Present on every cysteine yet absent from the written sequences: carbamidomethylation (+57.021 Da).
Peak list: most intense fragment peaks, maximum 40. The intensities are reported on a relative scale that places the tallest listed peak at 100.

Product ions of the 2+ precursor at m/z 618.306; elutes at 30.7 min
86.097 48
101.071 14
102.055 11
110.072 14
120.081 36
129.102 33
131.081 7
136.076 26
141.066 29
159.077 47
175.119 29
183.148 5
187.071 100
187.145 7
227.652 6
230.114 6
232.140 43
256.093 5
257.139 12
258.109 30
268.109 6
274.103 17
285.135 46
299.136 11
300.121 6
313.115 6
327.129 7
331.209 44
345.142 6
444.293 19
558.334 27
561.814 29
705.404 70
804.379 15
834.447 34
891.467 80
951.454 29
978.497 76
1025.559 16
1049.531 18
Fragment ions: {"b2": 187.071, "y8": 891.467, "y9": 978.497, "y6": 705.404, "L/I immonium": 86.097, "a2": 159.077, "y3": 331.209, "y2": 232.140, "F immonium": 120.081, "y7": 834.447, "b3": 258.109, "y1": 175.119, "y5": 558.334, "y4": 444.293, "y10": 1049.531, "int(DAS)": 274.103, "E immonium": 102.055, "b4-18": 327.129, "b4": 345.142, "a3": 230.114, "int(DAS-18)": 256.093}
Best hit: ADASGEFNIVGR
Posterior probability: 99%
Other candidates: none found
Mods: none | Elemental formula: C52H82N16O19 | Calculated monoisotopic mass: 1234.5942 Da | Bonds covered: 10 of 11 | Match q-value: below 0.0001 | Organism: Myxococcus xanthus | Neutral mass: 1234.597 Da

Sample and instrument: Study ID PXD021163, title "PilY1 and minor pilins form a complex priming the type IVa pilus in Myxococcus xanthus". This one is from Myxococcus xanthus DK 1622. The sample: strain: DK1622 derivative. Proteins were digested with trypsin. Spectrometer: Q Exactive.